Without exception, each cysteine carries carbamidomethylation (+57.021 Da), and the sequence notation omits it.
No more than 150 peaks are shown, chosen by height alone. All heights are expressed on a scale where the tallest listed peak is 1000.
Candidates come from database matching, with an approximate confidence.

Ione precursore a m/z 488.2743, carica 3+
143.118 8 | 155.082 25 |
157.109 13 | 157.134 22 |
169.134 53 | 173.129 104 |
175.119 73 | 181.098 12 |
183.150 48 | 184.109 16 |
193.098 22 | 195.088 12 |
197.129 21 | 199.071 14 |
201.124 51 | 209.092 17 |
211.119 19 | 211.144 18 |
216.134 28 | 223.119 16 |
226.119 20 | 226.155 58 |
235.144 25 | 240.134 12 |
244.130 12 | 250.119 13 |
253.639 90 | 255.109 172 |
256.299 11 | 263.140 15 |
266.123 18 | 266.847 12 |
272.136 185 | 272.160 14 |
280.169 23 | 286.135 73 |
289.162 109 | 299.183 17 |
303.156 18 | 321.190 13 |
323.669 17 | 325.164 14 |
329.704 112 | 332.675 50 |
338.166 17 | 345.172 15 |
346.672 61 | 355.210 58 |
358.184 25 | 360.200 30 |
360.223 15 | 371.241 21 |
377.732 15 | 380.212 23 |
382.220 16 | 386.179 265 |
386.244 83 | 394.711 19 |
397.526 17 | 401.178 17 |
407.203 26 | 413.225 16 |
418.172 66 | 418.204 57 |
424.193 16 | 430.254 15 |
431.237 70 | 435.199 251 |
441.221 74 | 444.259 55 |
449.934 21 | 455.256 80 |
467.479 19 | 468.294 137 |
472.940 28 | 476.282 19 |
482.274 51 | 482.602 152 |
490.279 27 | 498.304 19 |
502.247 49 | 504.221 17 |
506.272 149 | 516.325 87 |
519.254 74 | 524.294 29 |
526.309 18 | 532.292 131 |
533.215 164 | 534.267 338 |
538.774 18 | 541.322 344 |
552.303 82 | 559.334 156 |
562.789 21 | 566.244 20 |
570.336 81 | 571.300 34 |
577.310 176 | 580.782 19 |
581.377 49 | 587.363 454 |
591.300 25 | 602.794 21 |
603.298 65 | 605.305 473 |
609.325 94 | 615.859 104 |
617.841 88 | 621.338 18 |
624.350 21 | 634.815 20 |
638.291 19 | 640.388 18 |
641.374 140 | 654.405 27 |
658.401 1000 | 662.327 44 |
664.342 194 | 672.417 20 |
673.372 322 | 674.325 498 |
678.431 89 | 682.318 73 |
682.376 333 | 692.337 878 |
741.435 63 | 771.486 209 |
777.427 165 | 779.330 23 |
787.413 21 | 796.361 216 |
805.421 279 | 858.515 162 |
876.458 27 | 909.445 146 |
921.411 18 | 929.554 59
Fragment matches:
360.223,y3
516.325,y4
587.363,y5
658.401,y6
329.704,y6²⁺
771.486,y7
386.244,y7²⁺
858.515,y8
929.554,y9
449.934,y12³⁺
272.136,b2
435.199,b3
534.267,b4
605.305,b5
303.156,b5²⁺
692.337,b6
346.672,b6²⁺
805.421,b7
876.458,b8
552.303,b10²⁺
609.325,b11²⁺
673.372,b12²⁺
570.336,y5-NH3
641.374,y6-NH3
321.190,y6-NH3²⁺
377.732,y7-NH3²⁺
255.109,b2-NH3
418.172,b3-NH3
674.325,b6-H2O
787.413,b7-H2O
407.203,a3
506.272,a4
577.310,a5
664.342,a6
777.427,a7
482.274,parent-H2O³⁺
482.602,parent-NH3³⁺
173.129,internal SL-CO
201.124,internal SL
235.144,internal YV-CO
263.140,internal YV
272.160,internal ASL
299.183,internal AAR
413.225,internal AARN
490.279,internal RYVA
Top candidate: DRYVASLAARNKV (secure, 99%)
Molecular formula: C63H107N21O19
Monoisotopic mass: 1461.8052 Da
Precursor error: -2.8 ppm
Share of listed intensity explained: 61%
Cleavages seen: 12 of 12
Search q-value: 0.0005
Protein match: Interleukin-6 receptor subunit beta (Il6st, Q00560)
Position in protein: 392-404
Protein's organism: Mus musculus

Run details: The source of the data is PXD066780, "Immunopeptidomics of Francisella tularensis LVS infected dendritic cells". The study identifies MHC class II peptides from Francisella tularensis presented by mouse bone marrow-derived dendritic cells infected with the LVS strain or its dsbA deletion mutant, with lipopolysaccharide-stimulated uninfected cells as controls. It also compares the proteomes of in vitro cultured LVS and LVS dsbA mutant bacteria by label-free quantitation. The peptides were not produced by a protease digestion step. MS used: Q Exactive.